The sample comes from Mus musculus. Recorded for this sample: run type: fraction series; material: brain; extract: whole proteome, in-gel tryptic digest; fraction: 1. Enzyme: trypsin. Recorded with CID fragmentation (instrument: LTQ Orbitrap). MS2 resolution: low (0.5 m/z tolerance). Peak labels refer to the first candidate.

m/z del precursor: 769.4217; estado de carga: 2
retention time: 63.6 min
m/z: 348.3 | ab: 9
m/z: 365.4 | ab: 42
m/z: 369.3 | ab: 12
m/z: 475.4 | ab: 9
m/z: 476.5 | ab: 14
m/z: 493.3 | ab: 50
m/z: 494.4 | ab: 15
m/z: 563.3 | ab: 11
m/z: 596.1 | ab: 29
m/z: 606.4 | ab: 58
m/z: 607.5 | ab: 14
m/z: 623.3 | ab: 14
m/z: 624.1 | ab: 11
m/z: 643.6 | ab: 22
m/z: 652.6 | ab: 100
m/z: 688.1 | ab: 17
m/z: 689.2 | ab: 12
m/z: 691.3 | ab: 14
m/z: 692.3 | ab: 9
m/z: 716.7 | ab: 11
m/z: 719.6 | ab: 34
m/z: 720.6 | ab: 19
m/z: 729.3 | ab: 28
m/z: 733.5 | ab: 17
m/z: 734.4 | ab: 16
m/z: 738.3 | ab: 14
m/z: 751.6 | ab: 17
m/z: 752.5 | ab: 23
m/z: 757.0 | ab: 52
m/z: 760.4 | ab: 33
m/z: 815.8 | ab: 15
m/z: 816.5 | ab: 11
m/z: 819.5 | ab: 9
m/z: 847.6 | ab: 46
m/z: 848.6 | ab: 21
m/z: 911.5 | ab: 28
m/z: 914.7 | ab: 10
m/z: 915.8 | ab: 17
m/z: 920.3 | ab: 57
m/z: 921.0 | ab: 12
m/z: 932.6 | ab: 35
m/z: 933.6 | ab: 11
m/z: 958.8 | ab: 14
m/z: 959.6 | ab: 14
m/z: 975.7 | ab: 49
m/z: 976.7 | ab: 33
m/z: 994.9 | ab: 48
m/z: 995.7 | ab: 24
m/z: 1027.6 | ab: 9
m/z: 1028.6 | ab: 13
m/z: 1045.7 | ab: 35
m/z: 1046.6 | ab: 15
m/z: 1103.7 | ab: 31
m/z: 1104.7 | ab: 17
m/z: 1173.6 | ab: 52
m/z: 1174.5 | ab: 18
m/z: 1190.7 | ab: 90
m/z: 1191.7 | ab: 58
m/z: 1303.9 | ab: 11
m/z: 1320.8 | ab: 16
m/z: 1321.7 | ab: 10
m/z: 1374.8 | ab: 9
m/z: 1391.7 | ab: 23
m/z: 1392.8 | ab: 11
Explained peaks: 652.6 is y11++, 1190.7 is y10, 606.4 is y5, 1191.7 is y10 M+1, 1173.6 is b10, 493.3 is y4, 975.7 is y8, 847.6 is y7, 365.4 is y3, 1045.7 is b9, 932.6 is b8, 719.6 is y6, 760.4 is p-H2O++, 976.7 is y8 M+1, 1103.7 is y9, 596.1 is y10++, 1391.7 is b12, 848.6 is y7 M+1, 720.6 is y6 M+1, 1174.5 is b10 M+1, 688.1 is y12++, 1104.7 is y9 M+1, 1320.8 is b11, 494.4 is y4 M+1, 1046.6 is b9 M+1, 607.5 is y5 M+1, 691.3 is b6, 1028.6 is b9-NH3, 563.3 is b5, 933.6 is b8 M+1, 1392.8 is b12 M+1, 1303.9 is y11, 1321.7 is b11 M+1, 819.5 is b7, 475.4 is y4-H2O, 1027.6 is b9-H2O, 348.3 is b3, 1374.8 is y12 or b12-NH3
Putative peptide: YALSQQQLLQFAK 99%
Modifications: none
Theoretical neutral mass: 1536.8300 Da
Precursor mass error: -0.8 ppm
From protein: Sacsin (Sacs, Q9JLC8)
Residues: 3595-3607
Organism: Mus musculus
Order not fixed by the main ion series: none